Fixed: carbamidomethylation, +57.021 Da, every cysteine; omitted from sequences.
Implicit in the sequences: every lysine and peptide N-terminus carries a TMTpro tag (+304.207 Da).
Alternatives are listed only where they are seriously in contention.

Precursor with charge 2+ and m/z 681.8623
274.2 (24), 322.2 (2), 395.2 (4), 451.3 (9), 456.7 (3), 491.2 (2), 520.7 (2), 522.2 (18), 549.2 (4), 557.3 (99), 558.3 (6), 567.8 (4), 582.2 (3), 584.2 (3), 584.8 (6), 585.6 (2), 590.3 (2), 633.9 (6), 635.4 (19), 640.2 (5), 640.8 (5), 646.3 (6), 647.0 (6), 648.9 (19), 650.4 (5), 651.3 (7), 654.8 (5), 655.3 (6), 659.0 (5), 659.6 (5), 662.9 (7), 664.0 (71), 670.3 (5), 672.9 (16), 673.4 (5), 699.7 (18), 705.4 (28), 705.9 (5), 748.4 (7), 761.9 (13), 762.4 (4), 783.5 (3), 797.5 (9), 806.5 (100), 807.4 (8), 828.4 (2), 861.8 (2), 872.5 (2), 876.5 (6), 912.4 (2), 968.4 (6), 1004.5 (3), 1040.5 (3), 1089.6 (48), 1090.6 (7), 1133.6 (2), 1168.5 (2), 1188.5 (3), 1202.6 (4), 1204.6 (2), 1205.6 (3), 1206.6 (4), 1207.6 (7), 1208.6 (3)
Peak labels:
* 274.2 = y2
* 491.2 = b2
* 557.3 = y5
* 558.3 = y5 iso1
* 590.3 = b3
* 655.3 = y6-NH3
* 672.9 = precursor-H2O++
* 806.5 = b5
* 807.4 = b5 iso1
* 872.5 = y8
* 1089.6 = b8
* 1090.6 = b8 iso1
* 1188.5 = b9
Possible identities: {"GEVTDPADVR": "secure"}
Molecular formula: C51[13C]7H96N14[15N]2O21
Matched intensity: 46%
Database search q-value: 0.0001
From protein: NmrA-like domain-containing protein (KY5_0137c, A0A291Q0Y2)
Taxon: Streptomyces formicae
Stretches of unproven order: G1-E2, T4-D5, P6-D8

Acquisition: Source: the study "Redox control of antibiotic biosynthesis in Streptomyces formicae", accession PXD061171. Source species: Streptomyces formicae. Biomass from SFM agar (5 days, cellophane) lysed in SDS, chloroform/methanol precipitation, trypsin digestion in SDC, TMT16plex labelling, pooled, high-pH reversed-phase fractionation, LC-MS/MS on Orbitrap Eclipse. Sample details: material: whole-cell biomass; medium: SFM agar; time: 5 days growth. Proteolytic enzyme: trypsin. Mass spectrometer Orbitrap Eclipse, fragmentation CID. Fragment tolerance: 0.5 m/z.